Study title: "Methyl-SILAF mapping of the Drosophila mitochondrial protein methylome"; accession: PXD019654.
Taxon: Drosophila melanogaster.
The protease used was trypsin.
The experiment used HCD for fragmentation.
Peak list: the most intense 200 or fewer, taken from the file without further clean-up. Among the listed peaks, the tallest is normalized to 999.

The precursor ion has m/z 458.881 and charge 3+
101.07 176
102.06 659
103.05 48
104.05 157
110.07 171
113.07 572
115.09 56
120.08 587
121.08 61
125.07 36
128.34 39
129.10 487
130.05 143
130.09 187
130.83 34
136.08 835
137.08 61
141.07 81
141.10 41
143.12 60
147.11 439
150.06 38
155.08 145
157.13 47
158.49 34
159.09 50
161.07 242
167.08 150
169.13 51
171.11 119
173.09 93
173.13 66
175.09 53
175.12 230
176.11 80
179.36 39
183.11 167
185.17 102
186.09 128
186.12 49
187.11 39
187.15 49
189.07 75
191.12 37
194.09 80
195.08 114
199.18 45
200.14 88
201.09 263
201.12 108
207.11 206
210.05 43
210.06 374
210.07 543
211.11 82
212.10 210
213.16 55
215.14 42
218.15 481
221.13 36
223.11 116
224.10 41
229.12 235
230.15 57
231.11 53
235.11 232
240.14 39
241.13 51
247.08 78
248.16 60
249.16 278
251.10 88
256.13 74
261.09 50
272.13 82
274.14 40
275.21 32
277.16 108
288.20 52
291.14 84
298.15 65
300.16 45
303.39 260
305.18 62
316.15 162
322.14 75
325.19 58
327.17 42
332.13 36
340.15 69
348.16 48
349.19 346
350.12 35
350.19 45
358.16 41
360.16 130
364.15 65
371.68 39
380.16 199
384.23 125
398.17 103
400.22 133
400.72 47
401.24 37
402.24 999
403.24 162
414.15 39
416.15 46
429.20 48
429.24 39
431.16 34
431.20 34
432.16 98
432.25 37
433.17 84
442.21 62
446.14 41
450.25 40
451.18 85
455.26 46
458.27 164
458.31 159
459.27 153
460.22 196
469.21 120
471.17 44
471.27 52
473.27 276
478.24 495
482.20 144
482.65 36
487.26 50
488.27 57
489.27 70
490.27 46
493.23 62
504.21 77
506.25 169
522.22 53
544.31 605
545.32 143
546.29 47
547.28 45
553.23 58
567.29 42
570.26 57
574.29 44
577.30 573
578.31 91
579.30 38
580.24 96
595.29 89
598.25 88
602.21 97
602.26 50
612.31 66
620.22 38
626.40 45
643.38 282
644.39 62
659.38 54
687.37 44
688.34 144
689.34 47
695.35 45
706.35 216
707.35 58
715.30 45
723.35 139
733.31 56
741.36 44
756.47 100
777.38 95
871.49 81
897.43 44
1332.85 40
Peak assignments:
y1 +K: 147.11
y2 +A: 218.15
y3 +M: 349.19
y4 +E: 478.24
y5 +V: 577.30
y6 +E: 706.35
y7 +A: 777.38
b2 +FS: 235.11
b3 +Y: 398.17
b4 +A: 469.21
b5 +E: 598.25
y1-H2O: 129.10
y1-NH3: 130.09
y2-H2O: 200.14
y2-NH3: 201.12
y4-H2O: 460.22
y6-H2O: 688.34
b3-H2O: 380.16
b5-H2O: 580.24
a2: 207.11
a5: 570.26
internal AEA: 272.13
internal AEV: 300.16
internal SYA: 322.14
internal EMA: 332.13
internal EVE-H2O: 340.15
internal EVE: 358.16
internal VEM: 360.16
internal YAE: 364.15
internal EAEV: 429.20
internal VEMA: 431.20
internal SYAE: 451.18
immonium E: 102.06
immonium M: 104.05
immonium F: 120.08
immonium Y: 136.08
immonium F isotope: 121.08
immonium Y isotope: 137.08
y3 isotope: 350.19
y5 isotope: 578.31
y6-H2O isotope: 689.34
y6 isotope: 707.35
Assignment: FSYAEAEVEMAK (99%)
Modifications: none; Formula: C61H91N13O21S; Theoretical neutral mass: 1373.6173 Da; Intensity explained: 37%; Bond coverage: 10 of 11; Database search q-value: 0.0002; Source protein: NADH:ubiquinone oxidoreductase subunit V3 (NdufV3, Q9VZ01); Protein positions: 88-99; Taxon: Drosophila melanogaster
Probable second peptide in the scan: GMGGAMDLVAAPGTK [z=3] - b2 189.07, y2 248.16, y3 305.18, y4 402.24, y5 473.27, y6 544.31, b7 620.22, y7 643.38, b8 733.31, y8 756.47, y9 871.49